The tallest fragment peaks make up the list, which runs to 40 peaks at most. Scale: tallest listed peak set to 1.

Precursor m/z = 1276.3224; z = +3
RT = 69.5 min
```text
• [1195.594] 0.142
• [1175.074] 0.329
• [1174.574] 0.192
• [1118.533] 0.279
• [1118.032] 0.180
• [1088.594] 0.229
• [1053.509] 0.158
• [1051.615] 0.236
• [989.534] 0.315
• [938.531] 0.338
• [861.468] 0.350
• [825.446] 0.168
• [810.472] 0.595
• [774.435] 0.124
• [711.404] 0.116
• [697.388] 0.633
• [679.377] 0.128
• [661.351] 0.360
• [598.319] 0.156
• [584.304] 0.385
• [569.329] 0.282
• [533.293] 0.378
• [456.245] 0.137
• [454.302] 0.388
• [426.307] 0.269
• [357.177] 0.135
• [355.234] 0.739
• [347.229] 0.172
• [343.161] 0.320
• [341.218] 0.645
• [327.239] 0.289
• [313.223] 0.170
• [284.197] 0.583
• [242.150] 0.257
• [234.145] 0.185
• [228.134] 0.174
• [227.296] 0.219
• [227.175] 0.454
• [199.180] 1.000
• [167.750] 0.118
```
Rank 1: IIGAVDQIQLTQAQLEERQAEM[+15.9949]EGAVQSIQGELSK (prob. 0.99)
Modifications: oxidation on M22
Error: +0.9 ppm
Share of listed intensity explained: 88%
Backbone bonds with an ion: 20 of 34
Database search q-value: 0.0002
Protein match: Caveolae-associated protein 1 (CAVIN1, Q6NZI2)
Precursor neutral mass: 3825.945 Da
Order taken from the database: T11-Q14, E17-A25, G31-E32, S34-K35
Identified fragments: a2 at 199.18 | b4 at 355.23 | internal IGAV at 341.22 | b7 at 697.39 | b8 at 810.47 | b3 at 284.20 | b2 at 227.18 | b5 at 454.30 | y5 at 533.29 | y6 at 661.35 | y8 at 861.47 | b9 at 938.53 | y21++ iso1 at 1175.07 | internal VDQ at 343.16 | y9 at 989.53 | a4 at 327.24 | b6 at 569.33 | y20++ iso1 at 1118.53 | a5 at 426.31 | internal QI at 242.15 | b10 at 1051.62 | y10 at 1088.59 | y21++ at 1174.57 | y2 at 234.15 | y20++ at 1118.03 | internal VQ at 228.13 | y3 at 347.23 | y19++ at 1053.51 | internal VDQI at 456.25 | internal DQI at 357.18 | b7-H2O at 679.38 | y7 at 774.44

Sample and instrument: Origin (species): Homo sapiens. Digestion: trypsin. Run on Orbitrap Exploris 480, fragmented with HCD.